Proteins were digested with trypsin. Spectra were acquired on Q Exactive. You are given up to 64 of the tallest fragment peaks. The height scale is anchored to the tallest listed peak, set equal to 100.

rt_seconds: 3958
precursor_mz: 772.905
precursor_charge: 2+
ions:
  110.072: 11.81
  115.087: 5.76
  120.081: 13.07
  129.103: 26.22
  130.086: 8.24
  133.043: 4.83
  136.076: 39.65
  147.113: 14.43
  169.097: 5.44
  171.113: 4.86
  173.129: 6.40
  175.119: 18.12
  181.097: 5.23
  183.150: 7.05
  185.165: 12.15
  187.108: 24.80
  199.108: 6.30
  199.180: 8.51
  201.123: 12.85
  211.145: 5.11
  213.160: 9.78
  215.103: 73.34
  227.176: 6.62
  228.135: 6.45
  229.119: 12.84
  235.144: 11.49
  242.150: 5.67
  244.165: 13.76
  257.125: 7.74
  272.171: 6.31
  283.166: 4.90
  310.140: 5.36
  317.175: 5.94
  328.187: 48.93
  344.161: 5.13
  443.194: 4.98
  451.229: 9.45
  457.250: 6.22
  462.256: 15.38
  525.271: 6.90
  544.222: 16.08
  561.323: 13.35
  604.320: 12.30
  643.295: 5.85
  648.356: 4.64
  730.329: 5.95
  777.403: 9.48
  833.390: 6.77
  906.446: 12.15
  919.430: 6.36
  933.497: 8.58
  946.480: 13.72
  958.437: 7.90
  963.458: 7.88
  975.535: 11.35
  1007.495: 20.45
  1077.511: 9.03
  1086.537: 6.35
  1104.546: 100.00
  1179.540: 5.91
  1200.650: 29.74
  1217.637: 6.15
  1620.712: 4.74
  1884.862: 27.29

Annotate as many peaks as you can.
y1 at 147.113 | y4 at 462.256 | y5 at 561.323 | y7 at 777.403 | y8 at 906.446 | y9 at 1007.495 | y10 at 1104.546 | y11 at 1217.637 | b2 at 215.103 | b3 at 328.187 | y1-H2O at 129.103 | y1-NH3 at 130.086 | y10-H2O at 1086.537 | a2 at 187.108 | PT-CO internal at 171.113 | SL-CO internal at 173.129 | PT-H2O internal at 181.097 | LP-CO internal at 183.150 | VI-CO internal at 185.165 | PT internal at 199.108 | IL-CO internal at 199.180 | SL internal at 201.123 | LP internal at 211.145 | VI internal at 213.160 | IL internal at 227.176 | LD internal at 229.119 | PTETDV internal at 643.295

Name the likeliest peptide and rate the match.
DVILPTETDVSLDK
P(correct): 99%